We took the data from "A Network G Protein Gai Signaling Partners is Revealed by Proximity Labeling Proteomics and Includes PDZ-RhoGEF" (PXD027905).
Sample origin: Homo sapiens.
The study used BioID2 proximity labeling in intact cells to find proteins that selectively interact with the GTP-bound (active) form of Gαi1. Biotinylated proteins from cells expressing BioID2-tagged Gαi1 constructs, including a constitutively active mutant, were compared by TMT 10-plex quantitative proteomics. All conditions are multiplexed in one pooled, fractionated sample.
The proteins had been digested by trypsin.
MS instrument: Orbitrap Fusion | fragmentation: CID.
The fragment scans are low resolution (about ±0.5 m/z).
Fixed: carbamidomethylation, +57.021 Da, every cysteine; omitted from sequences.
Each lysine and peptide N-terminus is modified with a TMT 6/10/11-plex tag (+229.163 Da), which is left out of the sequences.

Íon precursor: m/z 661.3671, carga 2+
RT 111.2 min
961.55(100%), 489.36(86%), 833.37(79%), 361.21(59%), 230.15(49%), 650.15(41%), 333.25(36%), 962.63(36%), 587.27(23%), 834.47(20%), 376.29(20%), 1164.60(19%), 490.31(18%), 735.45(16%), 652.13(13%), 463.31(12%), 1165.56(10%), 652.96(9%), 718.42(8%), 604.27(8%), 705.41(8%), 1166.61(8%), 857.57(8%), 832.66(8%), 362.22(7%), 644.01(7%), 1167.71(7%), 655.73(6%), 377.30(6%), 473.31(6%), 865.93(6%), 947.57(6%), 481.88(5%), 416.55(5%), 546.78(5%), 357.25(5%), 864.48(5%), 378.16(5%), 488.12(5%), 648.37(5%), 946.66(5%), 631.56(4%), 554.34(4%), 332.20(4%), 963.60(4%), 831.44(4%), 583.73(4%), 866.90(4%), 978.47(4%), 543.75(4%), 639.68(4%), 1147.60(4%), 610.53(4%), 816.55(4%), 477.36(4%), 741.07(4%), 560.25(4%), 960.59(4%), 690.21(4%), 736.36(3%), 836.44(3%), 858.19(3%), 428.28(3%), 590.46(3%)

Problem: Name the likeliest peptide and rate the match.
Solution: MPEMDLK
Reliability: secure

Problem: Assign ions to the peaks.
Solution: 333.25 a1, 361.21 b1, 362.22 b1 M+1, 376.29 y1, 377.30 y1 M+1, 489.36 y2, 490.31 y2 M+1, 587.27 b3, 604.27 y3, 652.13 parent-H2O²⁺, 718.42 b4 or y4-NH3, 735.45 y4, 736.36 y4 M+1, 833.37 b5, 834.47 b5 M+1, 864.48 y5, 961.55 y6, 962.63 y6 M+1

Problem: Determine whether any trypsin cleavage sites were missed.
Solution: Zero.

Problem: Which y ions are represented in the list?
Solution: y1, y2, y3, y4, y5 and y6.

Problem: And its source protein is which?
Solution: Protein AHNAK2 (AHNAK2, Q8IVF2), residues 2576 to 2582.

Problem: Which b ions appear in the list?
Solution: b1, b3 and b5.